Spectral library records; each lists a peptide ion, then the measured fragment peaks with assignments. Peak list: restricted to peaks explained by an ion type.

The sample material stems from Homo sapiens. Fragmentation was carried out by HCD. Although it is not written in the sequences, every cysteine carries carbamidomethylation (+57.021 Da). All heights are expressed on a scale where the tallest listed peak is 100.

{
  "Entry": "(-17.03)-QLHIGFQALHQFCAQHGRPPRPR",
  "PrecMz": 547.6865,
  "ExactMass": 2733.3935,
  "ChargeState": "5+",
  "mz_values": [334.1866, 362.1812, 418.2531, 447.2679, 475.2667, 486.7825, 493.5901, 502.8621, 503.0636, 503.2643, 532.2875, 536.2732, 544.2825, 544.4818, 544.6803, 581.9612, 643.3328, 643.6680, 666.3459, 686.0251, 739.8784, 754.0440, 803.9085, 807.4096, 878.4502],
  "intensity_values": [29, 100, 21, 24, 24, 34, 27, 36, 39, 35, 14, 33, 30, 25, 43, 72, 19, 31, 22, 21, 31, 27, 34, 23, 35],
  "ion": ["a3", "b3", "y7++", "a4", "b4", "y8++", "y12+++", "y21^5", "y21^5 isotope", "y21^5 2nd isotope", "b5", "y13+++", "p-NH3^5", "p-NH3^5 isotope", "p-NH3^5 2nd isotope", "y14+++", "y16+++", "y16+++ isotope", "y11++", "y17+++", "y12++", "y19+++", "y13++", "b7", "b8"]
}
Estimated probability: 0.99

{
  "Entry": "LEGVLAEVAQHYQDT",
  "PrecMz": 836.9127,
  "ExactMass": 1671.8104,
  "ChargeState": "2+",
  "mz_values": [110.0709, 136.0754, 187.0714, 215.1385, 243.1335, 270.1808, 286.1392, 300.1549, 301.1290, 314.1708, 337.1614, 371.1934, 371.2280, 399.2228, 429.1880, 544.2137, 663.2719, 862.3668, 961.4338, 1090.4761, 1161.5142, 1274.5991],
  "intensity_values": [13, 13, 10, 44, 71, 15, 21, 100, 16, 10, 12, 10, 51, 28, 10, 12, 45, 21, 11, 16, 33, 33],
  "ion": ["immonium H", "immonium Y", "internal EG", "a2", "b2", "internal GVL", "internal EGV", "b3", "internal HY", "internal LAE", "internal AQH", "internal AEVA", "a4", "b4", "internal QHY", "internal HYQD", "y5", "y7", "y8", "y9", "y10", "y11"]
}
Estimated probability: 0.99

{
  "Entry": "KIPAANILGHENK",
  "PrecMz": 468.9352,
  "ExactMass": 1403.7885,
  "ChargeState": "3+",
  "mz_values": [110.0709, 129.1019, 130.0860, 147.1125, 224.1754, 240.1336, 242.1860, 261.1553, 324.1296, 354.1764, 372.1872, 437.2139, 467.2602, 527.2563, 578.3288, 582.3102, 584.2772, 595.3554, 697.3615, 810.4433, 924.4893, 995.5261, 1066.5603],
  "intensity_values": [18, 100, 11, 16, 5, 14, 9, 8, 8, 28, 9, 6, 12, 10, 9, 13, 32, 8, 27, 8, 8, 13, 11],
  "ion": ["immonium H", "y1-H2O", "y1-NH3", "y1", "b2-H2O", "internal PAA", "b2", "y2", "internal GHE", "internal PAAN", "y3-H2O", "internal LGHE", "internal PAANI", "y4", "b6-NH3", "y11++", "y5", "b6", "y6", "y7", "y8", "y9", "y10"]
}
Estimated probability: 0.99

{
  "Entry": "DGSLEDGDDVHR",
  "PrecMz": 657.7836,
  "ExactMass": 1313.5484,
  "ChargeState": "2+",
  "mz_values": [110.0720, 173.0562, 175.1197, 215.1390, 232.0939, 242.0778, 243.1344, 260.0893, 312.1794, 355.1625, 411.2483, 462.7003, 526.2763, 698.3251, 796.3238, 813.3499, 924.3860, 942.3934, 1055.4806],
  "intensity_values": [7, 13, 45, 5, 25, 65, 12, 66, 33, 11, 45, 10, 48, 100, 10, 97, 32, 83, 14],
  "ion": ["immonium H", "b2", "y1", "internal LE-CO", "a3", "b3-H2O", "internal LE", "b3", "y2", "b4-H2O", "y3", "y8-H2O++", "y4", "y6", "y7-NH3", "y7", "y8-H2O", "y8", "y9"]
}
Estimated probability: 0.99